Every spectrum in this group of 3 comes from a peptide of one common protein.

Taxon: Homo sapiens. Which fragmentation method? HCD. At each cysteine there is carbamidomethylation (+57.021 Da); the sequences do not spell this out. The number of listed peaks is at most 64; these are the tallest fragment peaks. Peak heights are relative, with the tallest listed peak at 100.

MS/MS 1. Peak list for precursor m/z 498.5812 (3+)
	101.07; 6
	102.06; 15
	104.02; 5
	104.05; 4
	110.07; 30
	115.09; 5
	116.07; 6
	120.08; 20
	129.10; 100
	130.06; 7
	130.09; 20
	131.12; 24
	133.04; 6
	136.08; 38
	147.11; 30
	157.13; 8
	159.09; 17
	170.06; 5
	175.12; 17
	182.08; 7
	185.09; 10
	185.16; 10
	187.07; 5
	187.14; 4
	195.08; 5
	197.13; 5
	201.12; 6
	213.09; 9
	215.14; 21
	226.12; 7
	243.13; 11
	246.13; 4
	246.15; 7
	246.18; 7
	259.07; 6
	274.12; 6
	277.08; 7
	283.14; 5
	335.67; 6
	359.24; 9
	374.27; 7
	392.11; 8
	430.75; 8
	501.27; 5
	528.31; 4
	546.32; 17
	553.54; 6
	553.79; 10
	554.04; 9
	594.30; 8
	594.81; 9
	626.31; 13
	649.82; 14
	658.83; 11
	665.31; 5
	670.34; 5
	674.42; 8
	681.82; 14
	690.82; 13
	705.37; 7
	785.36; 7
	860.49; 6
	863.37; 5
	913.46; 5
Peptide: IEM[Oxidation]EDWKGDKVK
P(correct): 99%
Next best: none
Annotation: 102.06 -> E immonium | 104.05 -> M immonium | 129.10 -> y1-H2O | 130.09 -> y1-NH3 | 147.11 -> y1 | 159.09 -> W immonium | 215.14 -> a2 | 243.13 -> b2 | 246.18 -> y2 | 374.27 -> y3 | 392.11 -> int M[Oxidation]ED | 430.75 -> y7++ | 528.31 -> y5-H2O | 546.32 -> y5 | 594.30 -> y10-CH4SO++ | 626.31 -> y10++ | 658.83 -> y11-CH4SO++ | 665.31 -> b11-H2O++ | 674.42 -> y6 | 681.82 -> y11-H2O++ | 690.82 -> y11++ | 860.49 -> y7

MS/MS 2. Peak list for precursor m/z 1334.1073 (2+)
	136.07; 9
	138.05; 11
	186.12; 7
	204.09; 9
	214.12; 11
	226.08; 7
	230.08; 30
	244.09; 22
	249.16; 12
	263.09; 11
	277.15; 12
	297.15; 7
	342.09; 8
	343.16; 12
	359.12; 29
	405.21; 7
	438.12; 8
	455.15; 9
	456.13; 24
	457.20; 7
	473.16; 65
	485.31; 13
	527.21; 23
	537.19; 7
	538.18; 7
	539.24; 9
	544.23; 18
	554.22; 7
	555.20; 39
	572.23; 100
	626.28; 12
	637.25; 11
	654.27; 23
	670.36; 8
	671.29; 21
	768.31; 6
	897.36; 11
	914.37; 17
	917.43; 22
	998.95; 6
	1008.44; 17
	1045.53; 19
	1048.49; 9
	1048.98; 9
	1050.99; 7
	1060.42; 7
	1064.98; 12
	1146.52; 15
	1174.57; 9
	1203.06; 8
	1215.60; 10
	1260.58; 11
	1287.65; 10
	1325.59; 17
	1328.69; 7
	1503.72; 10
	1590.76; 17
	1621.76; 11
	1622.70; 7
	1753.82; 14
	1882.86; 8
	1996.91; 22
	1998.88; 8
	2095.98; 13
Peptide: DNENVVNEYSSELEKHQLYIDE
P(correct): 99%
Next best: none
Annotation: 136.07 -> Y immonium | 186.12 -> int NV-CO | 214.12 -> int NV | 226.08 -> int NE-H2O | 230.08 -> b2 | 244.09 -> int NE | 249.16 -> int LY-CO | 263.09 -> y2 | 277.15 -> int LY | 342.09 -> b3-NH3 | 343.16 -> int ENV | 359.12 -> b3 | 405.21 -> int QLY | 455.15 -> b4-H2O | 456.13 -> b4-NH3 | 457.20 -> int NENV | 473.16 -> b4 | 539.24 -> y4 | 544.23 -> a5 | 554.22 -> b5-H2O | 555.20 -> b5-NH3 | 572.23 -> b5 | 654.27 -> b6-NH3 | 671.29 -> b6 | 768.31 -> b7-NH3 | 897.36 -> b8-NH3 | 914.37 -> b8 | 917.43 -> y7 | 998.95 -> y16++ | 1008.44 -> b17++ | 1045.53 -> y8 | 1048.49 -> y17++ | 1060.42 -> b9-NH3 | 1064.98 -> b18++ | 1146.52 -> b19++ | 1174.57 -> y9 | 1203.06 -> b20++ | 1260.58 -> b21++ | 1287.65 -> y10 | 1325.59 -> p-NH3++ | 1503.72 -> y12 | 1590.76 -> y13 | 1753.82 -> y14 | 1882.86 -> y15 | 1996.91 -> y16 | 1998.88 -> b17-NH3 | 2095.98 -> y17

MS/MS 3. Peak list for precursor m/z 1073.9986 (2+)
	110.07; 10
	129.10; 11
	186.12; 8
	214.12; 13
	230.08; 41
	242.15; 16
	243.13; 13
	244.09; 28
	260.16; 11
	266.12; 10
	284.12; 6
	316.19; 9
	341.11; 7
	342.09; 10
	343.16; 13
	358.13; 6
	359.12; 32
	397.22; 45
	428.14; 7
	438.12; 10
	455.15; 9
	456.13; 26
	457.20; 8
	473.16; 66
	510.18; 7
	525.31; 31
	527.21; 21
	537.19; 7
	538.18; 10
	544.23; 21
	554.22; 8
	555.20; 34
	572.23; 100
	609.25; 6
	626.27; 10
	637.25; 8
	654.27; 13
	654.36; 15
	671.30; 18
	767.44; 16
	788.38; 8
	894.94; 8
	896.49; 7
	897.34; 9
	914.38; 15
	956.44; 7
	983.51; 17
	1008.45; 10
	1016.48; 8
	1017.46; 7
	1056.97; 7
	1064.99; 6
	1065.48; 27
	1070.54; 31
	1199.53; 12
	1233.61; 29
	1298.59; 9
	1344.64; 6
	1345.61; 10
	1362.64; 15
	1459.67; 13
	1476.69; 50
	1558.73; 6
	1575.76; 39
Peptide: DNENVVNEYSSELEKHQL
P(correct): 99%
Next best: none
Annotation: 110.07 -> H immonium | 186.12 -> int NV-CO | 214.12 -> int NV | 230.08 -> b2 | 242.15 -> y2-H2O | 243.13 -> y2-NH3 | 244.09 -> int NE | 260.16 -> y2 | 266.12 -> int HQ | 341.11 -> b3-H2O | 342.09 -> b3-NH3 | 343.16 -> int ENV | 358.13 -> int NEN | 359.12 -> b3 | 397.22 -> y3 | 455.15 -> b4-H2O | 456.13 -> b4-NH3 | 457.20 -> int NENV | 473.16 -> b4 | 525.31 -> y4 | 544.23 -> a5 | 554.22 -> b5-H2O | 555.20 -> b5-NH3 | 572.23 -> b5 | 654.27 -> b6-NH3 | 654.36 -> y5 | 671.30 -> b6 | 767.44 -> y6 | 788.38 -> y13++ | 894.94 -> y15++ | 914.38 -> b8 | 983.51 -> y8 | 1008.45 -> b17++ | 1016.48 -> y17++ | 1064.99 -> p-H2O++ | 1065.48 -> p-NH3++ | 1070.54 -> y9 | 1233.61 -> y10 | 1344.64 -> y11-H2O | 1362.64 -> y11 | 1459.67 -> y12-NH3 | 1476.69 -> y12 | 1558.73 -> y13-NH3 | 1575.76 -> y13

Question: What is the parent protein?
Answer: Fibrinogen beta chain (FGB, P02675).

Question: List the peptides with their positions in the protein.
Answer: DNENVVNEYSSELEKHQL (164-181), DNENVVNEYSSELEKHQLYIDE (164-185), IEMEDWKGDKVK (342-353).

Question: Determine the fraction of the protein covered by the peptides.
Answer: 34 of 491 residues, which is 7%.